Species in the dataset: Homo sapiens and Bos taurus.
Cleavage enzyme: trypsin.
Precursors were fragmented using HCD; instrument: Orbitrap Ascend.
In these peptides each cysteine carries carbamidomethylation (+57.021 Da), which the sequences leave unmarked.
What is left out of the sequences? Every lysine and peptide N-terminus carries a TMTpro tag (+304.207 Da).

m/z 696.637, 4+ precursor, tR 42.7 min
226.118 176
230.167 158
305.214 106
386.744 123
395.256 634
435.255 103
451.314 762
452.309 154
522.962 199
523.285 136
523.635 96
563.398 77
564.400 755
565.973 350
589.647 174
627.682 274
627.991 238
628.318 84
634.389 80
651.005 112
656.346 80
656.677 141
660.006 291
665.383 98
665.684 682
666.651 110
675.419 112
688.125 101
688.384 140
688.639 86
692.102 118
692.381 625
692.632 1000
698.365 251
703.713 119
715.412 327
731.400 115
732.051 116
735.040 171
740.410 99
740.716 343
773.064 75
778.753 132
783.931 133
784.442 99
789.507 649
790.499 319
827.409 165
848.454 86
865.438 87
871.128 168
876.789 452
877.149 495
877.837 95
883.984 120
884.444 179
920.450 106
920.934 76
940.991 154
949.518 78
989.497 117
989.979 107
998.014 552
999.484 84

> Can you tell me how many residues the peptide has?
Residue count: 16.

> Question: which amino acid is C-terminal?
Lysine (K).

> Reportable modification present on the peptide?
No modification to report.

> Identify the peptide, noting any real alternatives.
- TYEEGLKHEANNPQLK | 99%

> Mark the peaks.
{"p-NH3^4 13C": 692.632, "y1": 451.314, "y2": 564.400, "b12^3": 665.684, "y4": 789.507, "y4^2": 395.256, "p-NH3^4": 692.381, "b12^2": 998.014, "b9^3": 565.973, "b14^3": 740.716, "b7^2": 715.412, "b11^3": 627.682, "b3": 698.365, "b8^3": 522.962, "b5": 884.444, "int(PQ)": 226.118, "b10^3": 589.647, "b4": 827.409, "b11^2": 940.991, "b8^2": 783.931, "y4-NH3^2": 386.744, "b10^2": 883.984, "b12-NH3^2": 989.497, "y3-NH3": 675.419, "whole tag": 305.214, "b9^2": 848.454}

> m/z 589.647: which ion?
The ion at m/z 589.647 is b10^3, corresponding to the first 10 residues (TYEEGLKHEA), charge 3+.

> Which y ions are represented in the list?
y1, y2 and y4.

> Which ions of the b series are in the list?
b3, b4, b5, b7, b8, b9, b10, b11, b12 and b14.

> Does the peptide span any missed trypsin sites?
Cleavage did not occur after K7; the total is 1.